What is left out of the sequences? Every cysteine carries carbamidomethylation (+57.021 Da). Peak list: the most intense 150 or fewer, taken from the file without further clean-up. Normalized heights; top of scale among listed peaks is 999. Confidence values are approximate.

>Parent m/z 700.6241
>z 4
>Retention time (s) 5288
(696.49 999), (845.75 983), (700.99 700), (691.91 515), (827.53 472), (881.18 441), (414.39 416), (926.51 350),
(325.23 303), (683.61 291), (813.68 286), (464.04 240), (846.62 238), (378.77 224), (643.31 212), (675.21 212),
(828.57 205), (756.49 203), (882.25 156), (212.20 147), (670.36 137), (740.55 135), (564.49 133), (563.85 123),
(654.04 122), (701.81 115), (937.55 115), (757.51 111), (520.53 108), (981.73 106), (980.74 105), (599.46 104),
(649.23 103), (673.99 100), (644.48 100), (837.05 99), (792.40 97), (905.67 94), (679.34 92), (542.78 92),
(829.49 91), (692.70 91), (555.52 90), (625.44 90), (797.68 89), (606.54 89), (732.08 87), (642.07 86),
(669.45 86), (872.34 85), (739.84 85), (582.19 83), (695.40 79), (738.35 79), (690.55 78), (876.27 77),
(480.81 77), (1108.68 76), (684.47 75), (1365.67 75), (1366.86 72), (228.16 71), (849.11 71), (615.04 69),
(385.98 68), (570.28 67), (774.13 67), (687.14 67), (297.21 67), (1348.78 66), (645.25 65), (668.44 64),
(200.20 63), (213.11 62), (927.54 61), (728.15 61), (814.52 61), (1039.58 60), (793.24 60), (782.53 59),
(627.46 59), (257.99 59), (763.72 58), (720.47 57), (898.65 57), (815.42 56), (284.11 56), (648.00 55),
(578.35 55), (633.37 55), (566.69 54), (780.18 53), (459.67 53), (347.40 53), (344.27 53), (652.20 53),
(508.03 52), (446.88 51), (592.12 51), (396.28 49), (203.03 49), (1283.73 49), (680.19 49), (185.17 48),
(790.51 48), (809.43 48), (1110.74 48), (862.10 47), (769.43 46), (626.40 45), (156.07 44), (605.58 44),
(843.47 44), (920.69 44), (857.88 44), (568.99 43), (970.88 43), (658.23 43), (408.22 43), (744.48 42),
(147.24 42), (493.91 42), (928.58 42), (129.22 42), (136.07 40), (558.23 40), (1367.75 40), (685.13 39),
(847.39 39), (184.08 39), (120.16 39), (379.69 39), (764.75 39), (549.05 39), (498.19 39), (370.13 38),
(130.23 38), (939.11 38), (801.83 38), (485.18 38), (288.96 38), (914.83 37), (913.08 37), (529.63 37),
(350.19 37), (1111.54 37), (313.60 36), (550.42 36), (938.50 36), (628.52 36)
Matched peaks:
| m/z | ion |
|---|---|
| 147.24 | y1 |
| 408.22 | y3 |
| 668.44 | y5 |
| 769.43 | y6 |
| 980.74 | y8 |
| 1108.68 | y9 |
| 1365.67 | y11 |
| 683.61 | y11++ |
| 739.84 | y12++ |
| 845.75 | y14++ |
| 881.18 | y15++ |
| 937.55 | y16++ |
| 643.31 | b6 |
| 756.49 | b7 |
| 378.77 | b7++ |
| 827.53 | b8 |
| 414.39 | b8++ |
| 926.51 | b9 |
| 464.04 | b9++ |
| 1039.58 | b10 |
| 520.53 | b10++ |
| 1110.74 | b11 |
| 625.44 | b6-H2O or y16+++ |
| 696.49 | prec-H2O++++ |
| 120.16 | imm(F) |
| 644.48 | b6 iso1 |
| 757.51 | b7 iso1 |
| 828.57 | b8 iso1 |
| 927.54 | b9 iso1 |
| 1111.54 | b11 iso1 |
| 1366.86 | y11 iso1 |
Match: HGFTSLLAVIAPNLPCKPNTLM[Oxidation]FNK
Chance of being right: 0.99
Modified residues: oxidation on M22
Chemical formula: C127H203N33O34S2
Calculated mass: 2798.4612 Da
Mass error: +2.2 ppm
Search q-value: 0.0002
Protein's organism: Methylorubrum extorquens

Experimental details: The sample was sourced from Methylorubrum extorquens PA1. Proteolysis: trypsin. Fragmentation by HCD; spectra measured on Orbitrap Fusion. Fragments were measured at unit resolution, so match them within 0.5 m/z.